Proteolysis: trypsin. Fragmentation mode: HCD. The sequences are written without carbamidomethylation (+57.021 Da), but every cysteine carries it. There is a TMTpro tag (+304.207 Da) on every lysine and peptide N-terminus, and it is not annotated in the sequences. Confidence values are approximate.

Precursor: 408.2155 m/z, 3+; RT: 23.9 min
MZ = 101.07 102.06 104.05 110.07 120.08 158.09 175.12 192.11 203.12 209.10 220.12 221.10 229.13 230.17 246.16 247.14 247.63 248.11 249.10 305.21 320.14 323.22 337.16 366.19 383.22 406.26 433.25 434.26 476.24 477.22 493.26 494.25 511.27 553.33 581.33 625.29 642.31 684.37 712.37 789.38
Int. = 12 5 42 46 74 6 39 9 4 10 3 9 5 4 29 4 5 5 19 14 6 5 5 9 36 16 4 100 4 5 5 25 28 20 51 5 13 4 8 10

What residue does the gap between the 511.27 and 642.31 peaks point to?
The gap comes to 131.04. The residue that fits is methionine (M), residue mass 131.04.

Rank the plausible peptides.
{"EFMQHAR": "99%"}

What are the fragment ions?
y(1) 175.12
y(2) 246.16
y(3) 383.22
y(3)(2+) 192.11
y(4) 511.27
y(5) 642.31
y(6) 789.38
b(1) 434.26
b(2) 581.33
b(3) 712.37
y(1)-17 158.09
y(2)-17 229.13
y(3)-17 366.19
y(4)-18 493.26
y(4)-17 494.25
y(4)-17(2+) 247.63
y(5)-17 625.29
a(1) 406.26
a(2) 553.33
a(3) 684.37
HA internal 209.10
QHA internal 337.16
Q immonium 101.07
E immonium 102.06
M immonium 104.05
H immonium 110.07
F immonium 120.08
intact tag 305.21

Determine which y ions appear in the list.
y1, y2, y3, y4, y5 and y6.

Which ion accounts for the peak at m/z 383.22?
The peak at m/z 383.22 is y(3): the last 3 residues (HAR), charge 1+.

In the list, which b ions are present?
b1, b2 and b3.

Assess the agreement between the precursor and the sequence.
m/z calculated: 408.2156. Resulting error: -0.2 ppm.